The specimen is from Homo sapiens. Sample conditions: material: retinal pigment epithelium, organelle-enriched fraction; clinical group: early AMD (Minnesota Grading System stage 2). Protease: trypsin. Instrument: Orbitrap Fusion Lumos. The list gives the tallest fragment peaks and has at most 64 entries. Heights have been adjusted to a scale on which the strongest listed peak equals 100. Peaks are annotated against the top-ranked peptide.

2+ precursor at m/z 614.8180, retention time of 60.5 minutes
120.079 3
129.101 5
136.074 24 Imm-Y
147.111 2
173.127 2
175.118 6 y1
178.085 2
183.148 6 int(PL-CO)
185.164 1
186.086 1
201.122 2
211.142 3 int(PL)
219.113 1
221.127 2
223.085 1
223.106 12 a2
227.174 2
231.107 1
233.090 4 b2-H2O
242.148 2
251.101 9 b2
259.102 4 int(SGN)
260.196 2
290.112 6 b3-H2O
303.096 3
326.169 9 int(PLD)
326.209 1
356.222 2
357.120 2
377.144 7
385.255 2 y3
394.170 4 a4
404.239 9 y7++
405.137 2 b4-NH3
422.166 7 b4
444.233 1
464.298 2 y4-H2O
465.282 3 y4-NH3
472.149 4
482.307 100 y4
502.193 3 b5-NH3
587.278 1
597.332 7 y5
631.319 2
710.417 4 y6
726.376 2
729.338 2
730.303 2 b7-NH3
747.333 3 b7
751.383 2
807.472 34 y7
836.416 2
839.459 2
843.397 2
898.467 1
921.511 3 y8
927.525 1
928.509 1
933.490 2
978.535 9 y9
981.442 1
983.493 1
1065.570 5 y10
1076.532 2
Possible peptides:
  YSGNPLDPPLR (confidence 99%)
Precursor mass error: -2.7 ppm | Matched intensity: 79% | Backbone bonds with an ion: 9 of 10 | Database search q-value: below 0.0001 | From protein: von Willebrand factor A domain-containing protein 8 (VWA8, A3KMH1) | Residues: 248-258 | Protein's organism: Homo sapiens | Observed mass: 1227.621 Da | Order not fixed by the main ion series: P9-L10